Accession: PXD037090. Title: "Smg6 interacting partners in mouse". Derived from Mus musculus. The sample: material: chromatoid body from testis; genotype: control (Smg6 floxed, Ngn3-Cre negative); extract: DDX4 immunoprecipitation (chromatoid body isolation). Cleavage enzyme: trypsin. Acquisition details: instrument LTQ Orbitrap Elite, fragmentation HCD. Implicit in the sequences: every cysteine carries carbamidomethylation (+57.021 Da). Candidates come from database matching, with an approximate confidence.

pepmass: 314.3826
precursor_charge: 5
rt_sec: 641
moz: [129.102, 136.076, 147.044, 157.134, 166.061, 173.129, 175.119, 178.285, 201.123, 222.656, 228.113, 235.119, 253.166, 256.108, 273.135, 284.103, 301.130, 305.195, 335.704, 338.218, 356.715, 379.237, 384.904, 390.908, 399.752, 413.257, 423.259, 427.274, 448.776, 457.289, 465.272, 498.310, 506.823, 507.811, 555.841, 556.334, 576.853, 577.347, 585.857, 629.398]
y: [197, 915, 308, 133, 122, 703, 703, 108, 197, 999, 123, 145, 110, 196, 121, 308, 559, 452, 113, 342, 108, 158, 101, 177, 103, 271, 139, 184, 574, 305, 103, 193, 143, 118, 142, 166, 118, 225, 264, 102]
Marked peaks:
m/z 222.66: y3++
m/z 136.08: Imm-Y
m/z 175.12: y1
m/z 173.13: internal-TV-CO
m/z 448.78: y7-NH3++
m/z 301.13: b2
m/z 305.20: y7+++
m/z 338.22: y8+++
m/z 457.29: y7++
m/z 413.26: y6-NH3++
m/z 585.86: y10++
m/z 577.35: y10-NH3++
m/z 201.12: internal-TV
m/z 498.31: y8-NH3++
m/z 427.27: y3-NH3
m/z 390.91: y10+++
m/z 235.12: internal-HP
m/z 506.82: y8++
m/z 423.26: y11+++
m/z 273.14: a2
m/z 576.85: y10-H2O++
m/z 356.72: y5-NH3++
Matches:
1. YHPGTVALREIRR (0.95)
Mods: none
Calculated monoisotopic mass: 1566.8743 Da
Matched intensity: 74%
Backbone bonds with an ion: 6 of 12
Protein match: Histone H3 (H3f4, A0A8I4SYN6)
Residues: 42-54
Species: Mus musculus
Measured neutral mass: 1566.877 Da
Residues whose order the peaks leave open: Y1-H2, G4-T5, A7-E10, I11-R12